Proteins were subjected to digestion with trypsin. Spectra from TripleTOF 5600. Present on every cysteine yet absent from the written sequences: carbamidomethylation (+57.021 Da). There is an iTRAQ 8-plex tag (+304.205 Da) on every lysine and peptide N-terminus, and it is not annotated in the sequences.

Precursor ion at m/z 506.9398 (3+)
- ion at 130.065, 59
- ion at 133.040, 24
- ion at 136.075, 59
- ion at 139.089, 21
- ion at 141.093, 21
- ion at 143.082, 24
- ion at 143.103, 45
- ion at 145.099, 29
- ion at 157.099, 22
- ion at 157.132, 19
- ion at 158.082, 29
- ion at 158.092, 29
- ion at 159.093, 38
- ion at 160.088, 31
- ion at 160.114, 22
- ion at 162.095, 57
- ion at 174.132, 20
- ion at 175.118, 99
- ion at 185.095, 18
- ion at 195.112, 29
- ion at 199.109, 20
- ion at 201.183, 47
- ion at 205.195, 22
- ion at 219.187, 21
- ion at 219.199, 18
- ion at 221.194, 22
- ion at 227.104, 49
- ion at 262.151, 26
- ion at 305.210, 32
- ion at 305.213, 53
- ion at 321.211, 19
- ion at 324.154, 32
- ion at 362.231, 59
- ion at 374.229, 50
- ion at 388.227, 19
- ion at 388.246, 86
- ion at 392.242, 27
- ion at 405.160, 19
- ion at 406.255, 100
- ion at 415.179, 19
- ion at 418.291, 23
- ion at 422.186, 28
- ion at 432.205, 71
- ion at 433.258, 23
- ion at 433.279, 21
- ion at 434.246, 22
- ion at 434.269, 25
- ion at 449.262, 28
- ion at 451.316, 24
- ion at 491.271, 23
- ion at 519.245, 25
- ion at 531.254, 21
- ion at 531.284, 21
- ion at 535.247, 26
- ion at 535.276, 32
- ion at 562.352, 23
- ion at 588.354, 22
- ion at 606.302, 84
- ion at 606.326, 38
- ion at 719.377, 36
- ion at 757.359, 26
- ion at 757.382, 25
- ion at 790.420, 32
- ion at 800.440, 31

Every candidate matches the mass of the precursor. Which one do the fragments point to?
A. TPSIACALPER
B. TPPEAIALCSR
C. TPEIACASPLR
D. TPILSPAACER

B
b and y ions matched in the spectrum: 2 for A, 9 for B, 2 for C and 2 for D.

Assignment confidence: near certain
What each peak is: 158.092 is y(1)-17 | 175.118 is y(1) | 262.151 is y(2) | 305.213 is tag ion | 324.154 is int(PPE) | 405.160 is y(3)-17 | 406.255 is b(1) | 422.186 is y(3) | 535.276 is y(4) | 606.302 is y(5) | 719.377 is y(6) | 790.420 is y(7) | 800.440 is b(5)